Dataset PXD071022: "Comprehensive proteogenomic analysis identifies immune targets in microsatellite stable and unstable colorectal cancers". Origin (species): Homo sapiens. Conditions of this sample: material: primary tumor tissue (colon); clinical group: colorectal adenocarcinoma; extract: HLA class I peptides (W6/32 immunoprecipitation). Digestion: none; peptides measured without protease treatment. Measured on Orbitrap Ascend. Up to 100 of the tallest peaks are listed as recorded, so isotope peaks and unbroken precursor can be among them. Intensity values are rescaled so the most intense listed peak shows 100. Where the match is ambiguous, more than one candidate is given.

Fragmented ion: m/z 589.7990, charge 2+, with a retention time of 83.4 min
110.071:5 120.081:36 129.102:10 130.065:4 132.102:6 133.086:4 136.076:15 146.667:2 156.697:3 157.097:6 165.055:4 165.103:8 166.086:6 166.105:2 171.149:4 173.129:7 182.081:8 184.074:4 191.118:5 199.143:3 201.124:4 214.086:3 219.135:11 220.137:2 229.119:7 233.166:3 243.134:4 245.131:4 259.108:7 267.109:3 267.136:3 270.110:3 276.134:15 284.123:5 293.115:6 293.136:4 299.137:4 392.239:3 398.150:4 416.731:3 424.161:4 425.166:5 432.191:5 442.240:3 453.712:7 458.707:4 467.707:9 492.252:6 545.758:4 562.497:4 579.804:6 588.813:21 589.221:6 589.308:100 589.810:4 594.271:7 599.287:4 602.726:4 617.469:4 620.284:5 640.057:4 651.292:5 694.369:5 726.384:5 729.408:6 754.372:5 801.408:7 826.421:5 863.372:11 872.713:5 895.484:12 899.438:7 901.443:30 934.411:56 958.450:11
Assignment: EHMPVGPDAIL
Est. probability: 98%
Could also be: none
Modifications: none
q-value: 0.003
Protein match: Large proline-rich protein BAG6 (BAG6, P46379)
Taxon: Homo sapiens
Residues the ladder does not order: E1-H2, P4-V5, P7-D8
Matched peaks: 934.411 is b9+; 863.372 is b8+; 467.707 is b9++; 594.271 is b5+; 132.102 is y1+; 284.123 is internal-PDA; 432.191 is b8++; 110.071 is Imm-H; 651.292 is b6+; 458.707 is b9-H2O++; 398.150 is b3+; 267.109 is b2+; 270.110 is internal-GPD